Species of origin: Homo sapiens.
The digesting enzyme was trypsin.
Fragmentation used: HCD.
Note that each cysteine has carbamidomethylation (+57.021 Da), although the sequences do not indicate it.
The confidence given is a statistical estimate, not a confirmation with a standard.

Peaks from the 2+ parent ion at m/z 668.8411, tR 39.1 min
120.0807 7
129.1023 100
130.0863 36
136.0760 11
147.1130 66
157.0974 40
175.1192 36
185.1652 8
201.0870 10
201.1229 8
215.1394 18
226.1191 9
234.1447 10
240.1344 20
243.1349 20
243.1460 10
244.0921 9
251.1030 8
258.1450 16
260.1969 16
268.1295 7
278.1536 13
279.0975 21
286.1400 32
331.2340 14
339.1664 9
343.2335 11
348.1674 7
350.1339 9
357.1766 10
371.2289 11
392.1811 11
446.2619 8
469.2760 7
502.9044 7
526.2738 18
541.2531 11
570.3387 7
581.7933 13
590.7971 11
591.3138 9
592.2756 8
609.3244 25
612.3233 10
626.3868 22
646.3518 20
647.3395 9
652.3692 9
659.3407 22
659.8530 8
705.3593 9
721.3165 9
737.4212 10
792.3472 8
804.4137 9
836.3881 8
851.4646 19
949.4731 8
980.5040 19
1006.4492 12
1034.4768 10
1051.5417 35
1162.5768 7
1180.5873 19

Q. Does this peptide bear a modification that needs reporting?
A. Yes. What should be reported: carbamylation on the N-terminus.

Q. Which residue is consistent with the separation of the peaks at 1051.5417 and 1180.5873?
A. Between the peaks lies a gap of 129.0456, matching glutamate (E), for which the residue mass is 129.0426.

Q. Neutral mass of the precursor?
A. It is 1335.668 Da, since (m/z − 1.00728) × 2 gives that value.

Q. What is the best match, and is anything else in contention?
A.
1) (+43.01)-IEAENKYDAIK - confident

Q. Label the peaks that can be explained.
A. 129.1023 a1; 147.1130 y1; 157.0974 b1; 130.0863 y1-NH3; 1051.5417 y9; 286.1400 b2; 609.3244 y5; 279.0975 YD internal; 851.4646 y7; 1180.5873 y10; 980.5040 y8; 526.2738 y9^2; 260.1969 y2; 258.1450 a2; 331.2340 y3; 581.7933 y10-H2O^2; 1006.4492 b8; 136.0760 immonium Y; 590.7971 y10^2; 201.0870 EA internal; 357.1766 b3; 737.4212 y6; 243.1460 NK internal; 591.3138 y5-H2O; 339.1664 b3-H2O; 350.1339 YDA internal; 244.0921 EN internal; 251.1030 YD-CO internal; 446.2619 y4; 1162.5768 y10-H2O; 268.1295 b2-H2O

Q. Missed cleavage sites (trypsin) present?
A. It contains 1, located after K6.

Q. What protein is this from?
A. Structural maintenance of chromosomes protein 6 (SMC6, Q96SB8), residues 774 to 784.